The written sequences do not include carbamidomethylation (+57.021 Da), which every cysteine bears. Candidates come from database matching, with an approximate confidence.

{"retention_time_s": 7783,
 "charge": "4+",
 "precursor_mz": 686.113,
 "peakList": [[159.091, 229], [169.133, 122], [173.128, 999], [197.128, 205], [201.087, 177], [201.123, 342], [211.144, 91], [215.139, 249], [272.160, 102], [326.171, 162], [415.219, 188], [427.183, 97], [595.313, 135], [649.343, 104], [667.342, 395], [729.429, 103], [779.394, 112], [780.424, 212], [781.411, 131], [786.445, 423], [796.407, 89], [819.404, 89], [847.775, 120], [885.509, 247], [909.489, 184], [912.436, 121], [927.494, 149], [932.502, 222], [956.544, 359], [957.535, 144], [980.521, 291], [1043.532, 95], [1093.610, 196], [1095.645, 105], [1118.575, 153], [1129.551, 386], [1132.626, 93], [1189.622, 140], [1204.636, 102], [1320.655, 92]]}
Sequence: SLAYMRPLSIWAMQLALQQQQHK [90%]
Chemical formula: C123H197N35O32S2; Intensity explained: 37%; Cleavages seen: 8 of 22; Protein match: Non-lysosomal glucosylceramidase (GBA2, Q9HCG7); Species: Homo sapiens; Order not fixed by the main ion series: S1-L2, Y4-L8, S9-I10, W11-Q14, Q18-K23
Assigned peaks: 796.41: y6, 909.49: y7, 980.52: y8, 1093.61: y9, 847.78: y21+++, 201.12: b2, 272.16: b3, 932.50: b8, 1132.63: b10, 1204.64: y10-NH3, 173.13: a2, 159.09: Imm-W

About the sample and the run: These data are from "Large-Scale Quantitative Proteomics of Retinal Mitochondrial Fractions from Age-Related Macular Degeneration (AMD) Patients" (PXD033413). Sample organism: Homo sapiens. The peptides result from digestion with trypsin. The mass spectrometer was Orbitrap Fusion Lumos.